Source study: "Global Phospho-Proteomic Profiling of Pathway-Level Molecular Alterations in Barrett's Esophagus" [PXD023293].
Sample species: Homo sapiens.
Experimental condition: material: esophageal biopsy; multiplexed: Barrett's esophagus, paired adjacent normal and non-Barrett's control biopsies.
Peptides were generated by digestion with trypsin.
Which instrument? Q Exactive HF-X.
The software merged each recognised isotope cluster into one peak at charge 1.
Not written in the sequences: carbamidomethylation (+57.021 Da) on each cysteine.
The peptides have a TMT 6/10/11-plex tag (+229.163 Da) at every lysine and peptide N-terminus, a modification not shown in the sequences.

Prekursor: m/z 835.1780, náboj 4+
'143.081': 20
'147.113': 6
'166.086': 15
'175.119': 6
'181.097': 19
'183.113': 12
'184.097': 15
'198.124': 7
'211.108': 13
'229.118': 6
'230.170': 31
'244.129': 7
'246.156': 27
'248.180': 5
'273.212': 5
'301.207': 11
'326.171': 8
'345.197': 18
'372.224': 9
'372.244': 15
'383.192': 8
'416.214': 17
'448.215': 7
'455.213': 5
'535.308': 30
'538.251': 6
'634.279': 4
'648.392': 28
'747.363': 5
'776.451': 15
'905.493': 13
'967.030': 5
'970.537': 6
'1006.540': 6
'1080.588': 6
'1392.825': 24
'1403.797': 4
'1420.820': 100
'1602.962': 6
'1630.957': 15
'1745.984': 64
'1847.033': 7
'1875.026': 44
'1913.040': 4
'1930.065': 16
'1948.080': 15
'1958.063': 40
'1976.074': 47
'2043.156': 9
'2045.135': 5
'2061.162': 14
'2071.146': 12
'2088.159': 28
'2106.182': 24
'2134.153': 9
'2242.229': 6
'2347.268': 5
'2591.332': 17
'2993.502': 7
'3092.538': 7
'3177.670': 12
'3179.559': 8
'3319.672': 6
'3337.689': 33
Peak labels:
175.119	y1+ +R
246.156	y2+ +A
181.097	y3++ +D
448.215	y4+ +S
634.279	y6+ +AD
747.363	y7+ +L
2993.502	y26+
345.197	b1+ +N(deam)
1930.065	b14+
2134.153	b16+ +FG
2347.268	b18+ +VN
2591.332	b20+ +ED
3092.538	b25+
1913.040	b14-NH3+
3337.689	precursor+
230.170	cleaved tag
Ranked matches: {"N(deam)ALLSLAKGDRSEDFGVNEDLADSDAR": "high, 90%"}
Molecular formula: C135[13C]8H231N37[15N]2O52
Calculated monoisotopic mass: 3336.6839 Da
Neutral mass: 3336.683 Da
Order not fixed by the main ion series: A2-D14, F15-G16, V17-N18, E19-D20, A22-D23